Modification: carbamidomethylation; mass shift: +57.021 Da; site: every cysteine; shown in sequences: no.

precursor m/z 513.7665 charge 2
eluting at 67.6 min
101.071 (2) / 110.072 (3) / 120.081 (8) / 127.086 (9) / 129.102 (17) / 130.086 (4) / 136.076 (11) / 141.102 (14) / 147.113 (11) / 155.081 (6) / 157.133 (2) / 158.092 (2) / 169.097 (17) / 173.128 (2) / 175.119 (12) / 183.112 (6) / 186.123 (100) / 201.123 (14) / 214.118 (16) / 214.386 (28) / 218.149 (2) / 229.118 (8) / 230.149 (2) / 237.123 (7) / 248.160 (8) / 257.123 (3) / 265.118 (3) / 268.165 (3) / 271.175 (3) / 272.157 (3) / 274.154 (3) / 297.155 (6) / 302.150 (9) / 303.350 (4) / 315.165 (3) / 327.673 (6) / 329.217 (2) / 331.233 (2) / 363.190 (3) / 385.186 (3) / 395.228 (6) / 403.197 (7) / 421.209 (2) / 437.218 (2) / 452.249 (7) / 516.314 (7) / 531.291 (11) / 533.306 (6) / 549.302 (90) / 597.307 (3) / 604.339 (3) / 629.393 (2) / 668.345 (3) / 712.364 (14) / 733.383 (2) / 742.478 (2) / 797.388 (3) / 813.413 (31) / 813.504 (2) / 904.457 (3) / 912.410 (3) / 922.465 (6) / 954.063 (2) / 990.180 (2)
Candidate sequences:
- NVTYPGFTK [99%]
Modified residues: none; Chemical formula: C48H71N11O14; Calculated mass: 1025.5182 Da; Mass error: +0.2 ppm; Intensity explained: 69%; Cleavages seen: 7 of 8; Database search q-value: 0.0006; Precursor neutral mass: 1025.518 Da; Order not fixed by the main ion series: N1-V2
Fragment assignments:
* 147.113 = y1+ +K
* 248.160 = y2+ +T
* 395.228 = y3+ +F
* 452.249 = y4+ +G
* 549.302 = y5+ +P
* 712.364 = y6+ +Y
* 813.413 = y7+ +T
* 214.118 = b2+ +NV
* 315.165 = b3+ +T
* 129.102 = y1-H2O+
* 130.086 = y1-NH3+
* 230.149 = y2-H2O+
* 531.291 = y5-H2O+
* 297.155 = b3-H2O+
* 186.123 = a2+
* 127.086 = int. PG-CO
* 155.081 = int. PG
* 173.128 = int. VT-CO
* 183.112 = int. VT-H2O
* 201.123 = int. VT
* 237.123 = int. TY-CO
* 265.118 = int. TY
* 302.150 = int. PGF
* 403.197 = int. PGFT
* 120.081 = Imm-F
* 136.076 = Imm-Y

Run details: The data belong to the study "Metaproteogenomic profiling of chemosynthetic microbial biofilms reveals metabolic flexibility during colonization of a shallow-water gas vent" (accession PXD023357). Metaproteogenomic study of filamentous chemosynthetic microbial biofilms at a shallow-water CO2/H2S gas vent, comparing a young biofilm (grown 4 days on glass slides) with an established filament community on rocks. One sample of each stage was analysed by label-free metaproteomics, with metagenomes used for protein identification. Recorded for this sample: organism: microbial mat metagenome (Epsilon- and Gammaproteobacteria); material: filamentous microbial biofilm; setting: shallow-water marine gas vent, about 3 m depth; extract: total protein, Laemmli buffer and urea, in-gel trypsin digest; method: label-free nanoLC-MS/MS, C18, Q Exactive HF, data-dependent acquisition. Proteolysis was carried out with trypsin.